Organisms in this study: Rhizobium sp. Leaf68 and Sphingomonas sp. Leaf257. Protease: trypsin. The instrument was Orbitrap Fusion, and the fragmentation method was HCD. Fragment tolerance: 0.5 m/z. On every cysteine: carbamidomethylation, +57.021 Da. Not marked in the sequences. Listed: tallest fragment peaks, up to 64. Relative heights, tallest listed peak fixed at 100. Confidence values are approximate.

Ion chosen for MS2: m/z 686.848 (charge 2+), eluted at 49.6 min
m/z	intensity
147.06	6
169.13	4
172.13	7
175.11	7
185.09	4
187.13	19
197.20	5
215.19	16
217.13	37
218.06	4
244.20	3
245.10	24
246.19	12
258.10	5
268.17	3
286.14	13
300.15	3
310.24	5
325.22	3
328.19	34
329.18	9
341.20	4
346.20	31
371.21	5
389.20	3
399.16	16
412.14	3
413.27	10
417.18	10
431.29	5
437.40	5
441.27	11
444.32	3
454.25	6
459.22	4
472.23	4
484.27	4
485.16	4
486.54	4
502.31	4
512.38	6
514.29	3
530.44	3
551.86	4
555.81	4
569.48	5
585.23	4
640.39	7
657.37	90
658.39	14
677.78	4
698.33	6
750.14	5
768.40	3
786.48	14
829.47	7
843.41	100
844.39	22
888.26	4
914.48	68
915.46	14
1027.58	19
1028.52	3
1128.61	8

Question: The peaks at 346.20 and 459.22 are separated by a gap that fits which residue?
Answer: For a gap of 113.02, the match is leucine or isoleucine (L/I), with residue mass 113.08.

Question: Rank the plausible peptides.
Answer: MLTLAGEPNAEAR, 99%

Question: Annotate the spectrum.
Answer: y1 = 175.11 | a2 = 217.13 | b2 = 245.10 | y2 = 246.19 | b3-H2O = 328.19 | b3 = 346.20 | y8-H2O²⁺ = 413.27 | a4 = 431.29 | b4-H2O = 441.27 | b4 = 459.22 | a5 = 502.31 | b5-H2O = 512.38 | y10²⁺ = 514.29 | b5 = 530.44 | b6-H2O = 569.48 | y6-NH3 = 640.39 | y6 = 657.37 | y6 M+1 = 658.39 | b7-H2O = 698.33 | y7-H2O = 768.40 | y7 = 786.48 | y8 = 843.41 | y8 M+1 = 844.39 | y9 = 914.48 | y9 M+1 = 915.46 | y10 = 1027.58 | y10 M+1 = 1028.52 | y11 = 1128.61

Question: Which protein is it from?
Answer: M13 family metallopeptidase (N4G62_01315, A0ABU5LL62, Sphingomonas sanguinis), residues 218 to 230.

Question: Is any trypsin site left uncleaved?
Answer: No, none.